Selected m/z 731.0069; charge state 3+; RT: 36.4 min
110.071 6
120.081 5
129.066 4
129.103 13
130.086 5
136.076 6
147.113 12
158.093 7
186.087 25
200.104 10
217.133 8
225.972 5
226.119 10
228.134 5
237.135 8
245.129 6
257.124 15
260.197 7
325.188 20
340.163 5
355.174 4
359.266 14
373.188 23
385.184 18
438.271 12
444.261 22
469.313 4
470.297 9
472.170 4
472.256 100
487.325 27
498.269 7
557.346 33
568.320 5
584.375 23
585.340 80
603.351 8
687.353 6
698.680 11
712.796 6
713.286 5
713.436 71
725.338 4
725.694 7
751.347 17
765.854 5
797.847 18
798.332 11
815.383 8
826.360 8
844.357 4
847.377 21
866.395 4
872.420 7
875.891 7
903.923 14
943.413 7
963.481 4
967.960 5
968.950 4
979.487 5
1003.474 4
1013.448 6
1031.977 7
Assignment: [Carbamidomethyl]-AGAQIVGINC[Carbamidomethyl]HFDPM[Oxidation]TC[Carbamidomethyl]VK - good, 85%; else anything else - speculative, 15%
Molecular formula: C92H147N27O29S3
Theoretical neutral mass: 2190.0020 Da
Bond coverage: 10 of 18
Order not shown by the fragments: G7-I8, N9-H11, F12-D13, P14-V18
Marked peaks:
  110.071 imm. H
  120.081 imm. F
  129.066 b1
  129.103 y1-H2O
  130.086 y1-NH3
  147.113 y1
  158.093 a2
  186.087 b2
  245.129 y4-H2O 2+
  257.124 b3
  385.184 b4
  498.269 b5
  687.353 y6-CH4SO
  712.796 y11 2+
  725.338 precursor-NH3 3+
  751.347 y6
  797.847 y13 2+
  815.383 y14-CH4SO 2+
  847.377 y14 2+
  903.923 y15 2+
  967.960 y16 2+
  1003.474 y17 2+
  1013.448 y8
  1031.977 y18 2+

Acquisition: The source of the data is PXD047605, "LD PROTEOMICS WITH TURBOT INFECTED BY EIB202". Organism of origin: Scophthalmus maximus. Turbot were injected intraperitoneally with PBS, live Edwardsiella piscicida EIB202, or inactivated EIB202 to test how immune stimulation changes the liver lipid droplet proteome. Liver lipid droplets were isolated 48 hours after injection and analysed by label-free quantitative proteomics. Sample details: material: liver lipid droplets; time: 48 hours post-injection; treatment: PBS injection (control). Peptides were produced with trypsin as the protease. Measured on Q Exactive HF (HCD).